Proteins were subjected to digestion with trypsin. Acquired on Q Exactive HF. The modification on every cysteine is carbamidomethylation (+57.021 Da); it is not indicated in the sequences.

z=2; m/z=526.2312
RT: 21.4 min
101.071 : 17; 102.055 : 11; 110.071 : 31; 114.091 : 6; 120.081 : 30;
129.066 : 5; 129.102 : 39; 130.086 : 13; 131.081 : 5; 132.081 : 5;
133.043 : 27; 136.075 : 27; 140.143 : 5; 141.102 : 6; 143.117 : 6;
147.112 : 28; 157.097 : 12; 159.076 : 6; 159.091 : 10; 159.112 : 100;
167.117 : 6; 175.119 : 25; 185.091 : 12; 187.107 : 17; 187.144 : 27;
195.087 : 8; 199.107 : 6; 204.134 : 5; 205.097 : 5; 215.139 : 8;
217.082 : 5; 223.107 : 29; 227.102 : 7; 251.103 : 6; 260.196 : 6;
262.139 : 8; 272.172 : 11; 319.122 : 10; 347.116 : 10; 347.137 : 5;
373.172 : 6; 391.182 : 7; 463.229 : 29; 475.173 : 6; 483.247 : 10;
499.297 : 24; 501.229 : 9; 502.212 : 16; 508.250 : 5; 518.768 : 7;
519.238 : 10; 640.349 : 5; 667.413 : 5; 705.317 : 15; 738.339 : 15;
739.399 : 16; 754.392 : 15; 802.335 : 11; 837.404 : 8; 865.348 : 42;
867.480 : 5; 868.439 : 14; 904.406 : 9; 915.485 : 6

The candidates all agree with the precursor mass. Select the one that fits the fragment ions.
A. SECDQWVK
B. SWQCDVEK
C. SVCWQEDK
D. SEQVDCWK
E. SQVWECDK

C

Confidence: 99%
Fragment matches: 101.071 is immonium Q; 102.055 is immonium E; 129.102 is y1-H2O; 130.086 is y1-NH3; 133.043 is immonium C(cam); 147.112 is y1; 159.091 is immonium W; 159.112 is a2; 187.107 is b2; 262.139 is y2; 347.137 is b3; 373.172 is y3-H2O; 391.182 is y3; 475.173 is int. CWQ; 501.229 is y4-H2O; 502.212 is y4-NH3; 519.238 is y4; 705.317 is y5; 865.348 is y6